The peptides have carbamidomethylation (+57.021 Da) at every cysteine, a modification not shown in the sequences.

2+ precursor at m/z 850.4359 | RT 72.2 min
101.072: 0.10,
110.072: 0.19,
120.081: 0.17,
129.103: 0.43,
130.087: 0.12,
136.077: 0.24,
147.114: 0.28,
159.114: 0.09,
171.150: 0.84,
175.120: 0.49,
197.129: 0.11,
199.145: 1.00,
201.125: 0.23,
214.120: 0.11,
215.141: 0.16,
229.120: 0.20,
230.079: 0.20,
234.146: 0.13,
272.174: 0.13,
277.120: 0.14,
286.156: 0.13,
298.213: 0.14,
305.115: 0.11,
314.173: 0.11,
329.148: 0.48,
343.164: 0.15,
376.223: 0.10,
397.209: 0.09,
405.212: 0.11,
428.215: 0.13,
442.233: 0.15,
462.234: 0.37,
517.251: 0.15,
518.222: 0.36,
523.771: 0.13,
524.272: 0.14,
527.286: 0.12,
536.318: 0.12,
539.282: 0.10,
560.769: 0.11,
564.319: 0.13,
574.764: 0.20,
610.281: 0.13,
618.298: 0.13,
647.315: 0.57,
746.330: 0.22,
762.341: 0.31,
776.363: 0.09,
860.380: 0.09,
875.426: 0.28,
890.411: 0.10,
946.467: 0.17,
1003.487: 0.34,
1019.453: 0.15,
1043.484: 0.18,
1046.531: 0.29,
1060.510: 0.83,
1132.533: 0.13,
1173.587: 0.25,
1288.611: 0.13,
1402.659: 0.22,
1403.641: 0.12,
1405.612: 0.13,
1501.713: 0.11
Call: VVVNDLGGALDGQGGNSK (0.99)
Modifications: none | Monoisotopic mass: 1698.8537 Da | Intensity explained: 61% | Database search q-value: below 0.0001 | Protein: Peroxisomal hydratase-dehydrogenase-epimerase (FOX2, A0A1D8PJ13) | Location: 35-52
Peak assignments: Q immonium 101.072; y1-H2O+ 129.103; y1-NH3+ 130.087; y1+ 147.114; a2+ 171.150; b2+ 199.145; int. DL-CO 201.125; int. VN 214.120; int. DL 229.120; int. ND 230.079; y2+ 234.146; b3+ 298.213; int. VND 329.148; int. NDL 343.164; y4+ 405.212; int. VVND 428.215; int. VNDL 442.233; y5+ 462.234; b5+ 527.286; y7+ 647.315; y8+ 762.341; y9+ 875.426; y10+ 946.467; y11+ 1003.487; y12-NH3+ 1043.484; y12+ 1060.510; y13+ 1173.587; y14+ 1288.611; y15+ 1402.659

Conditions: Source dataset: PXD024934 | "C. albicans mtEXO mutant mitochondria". The sample material stems from Candida albicans. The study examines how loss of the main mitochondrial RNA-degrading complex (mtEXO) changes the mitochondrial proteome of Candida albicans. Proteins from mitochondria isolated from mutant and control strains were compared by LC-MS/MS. Sample conditions: material: isolated mitochondria; extract: FASP trypsin digest. Digestion: trypsin. Spectra were acquired by HCD fragmentation; the instrument was LTQ Orbitrap Elite.